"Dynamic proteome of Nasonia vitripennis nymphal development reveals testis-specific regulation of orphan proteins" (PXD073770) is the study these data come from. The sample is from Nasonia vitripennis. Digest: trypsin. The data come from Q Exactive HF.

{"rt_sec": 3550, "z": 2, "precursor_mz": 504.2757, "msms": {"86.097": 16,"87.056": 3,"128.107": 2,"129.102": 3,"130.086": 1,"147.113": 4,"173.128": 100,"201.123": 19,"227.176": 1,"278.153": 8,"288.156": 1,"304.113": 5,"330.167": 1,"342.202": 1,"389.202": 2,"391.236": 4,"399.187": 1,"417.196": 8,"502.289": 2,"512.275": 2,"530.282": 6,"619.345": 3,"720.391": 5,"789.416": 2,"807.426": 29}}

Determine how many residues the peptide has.
It contains 9 residues.

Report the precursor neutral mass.
Neutral mass = 2 × (m/z − 1.00728) = 1006.537 Da.

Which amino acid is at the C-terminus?
Lysine, i.e. K.

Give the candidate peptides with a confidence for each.
SLSTDLLMK (0.99)

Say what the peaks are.
a2: 173.128
y7: 807.426
b2: 201.123
imm. L/I: 86.097
y2: 278.153
int LSTD: 417.196
int STD: 304.113
y6: 720.391
y3: 391.236
y1: 147.113
y5: 619.345
y1-H2O: 129.102
b4: 389.202
y7-H2O: 789.416
int TDL: 330.167
int DLL: 342.202
b3: 288.156
int LL: 227.176
y1-NH3: 130.086

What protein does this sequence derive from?
Citrate synthase (A0A7M7QBU2), residues 450 to 458; it is shared, with other genes numbering 1.

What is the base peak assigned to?
The m/z 173.128 peak is a2, meaning the first 2 residues (SL), charge 1+, minus CO.